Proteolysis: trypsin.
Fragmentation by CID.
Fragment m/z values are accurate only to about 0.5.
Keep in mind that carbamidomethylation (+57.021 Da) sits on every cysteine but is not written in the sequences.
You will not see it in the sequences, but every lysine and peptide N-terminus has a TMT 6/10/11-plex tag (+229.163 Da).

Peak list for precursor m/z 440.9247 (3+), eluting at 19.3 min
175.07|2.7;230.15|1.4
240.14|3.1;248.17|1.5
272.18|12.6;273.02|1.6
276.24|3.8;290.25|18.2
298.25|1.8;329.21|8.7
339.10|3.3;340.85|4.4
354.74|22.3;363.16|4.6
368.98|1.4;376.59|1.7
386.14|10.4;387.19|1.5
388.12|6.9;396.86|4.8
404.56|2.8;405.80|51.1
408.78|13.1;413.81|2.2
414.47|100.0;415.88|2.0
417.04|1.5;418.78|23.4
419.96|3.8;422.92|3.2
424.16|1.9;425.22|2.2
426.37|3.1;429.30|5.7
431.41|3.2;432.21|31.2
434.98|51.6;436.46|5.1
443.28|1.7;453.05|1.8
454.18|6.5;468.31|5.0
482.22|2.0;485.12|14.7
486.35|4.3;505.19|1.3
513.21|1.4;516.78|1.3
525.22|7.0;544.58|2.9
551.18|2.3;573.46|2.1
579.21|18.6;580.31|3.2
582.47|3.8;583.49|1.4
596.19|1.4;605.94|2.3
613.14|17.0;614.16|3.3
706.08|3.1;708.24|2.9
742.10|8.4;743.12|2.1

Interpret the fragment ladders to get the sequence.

The 3+ precursor ion, m/z 440.9247, has neutral mass 1319.752 Da.

y ladder, starting at 19.018 for water plus a proton, read from the C-terminus:
y1 175.07: +156.05 = R
y2 272.18: +97.11 = P
y3 386.14: +113.96 = N
y4 485.12: +98.98 = V
y5 613.14: +128.02 = Q
y6 742.10: +128.96 = E
From the last y ion up to MH+: 578.66 = a gap, perhaps W + Y, after taking off the terminal +229.16

b ladder, starting at 1.007 for a proton, read from the N-terminus:
b1 329.21: +328.20 = V with the terminal +229.16
b3 579.21: +250.00 = a gap, perhaps H + L/I, or S + Y
b4 708.24: +129.03 = E

Reading, N- to C-terminus: V<250.00>EQVNPR (unresolved stretches are given as masses).

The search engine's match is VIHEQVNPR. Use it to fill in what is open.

IH accounts for the 250.00 gap (calc. 250.143).
Calculated mass 1319.751 Da; observed 1319.752 Da.

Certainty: 0.99
Assigned peaks: 175.07 y1; 272.18 y2; 290.25 b3++; 329.21 b1; 354.74 b4++; 386.14 y3; 387.19 y3 13C; 418.78 b5++; 434.98 precursor-H2O+++; 485.12 y4; 525.22 b7++; 551.18 a3; 579.21 b3; 580.31 b3 13C; 613.14 y5; 614.16 y5 13C; 708.24 b4; 742.10 y6; 743.12 y6 13C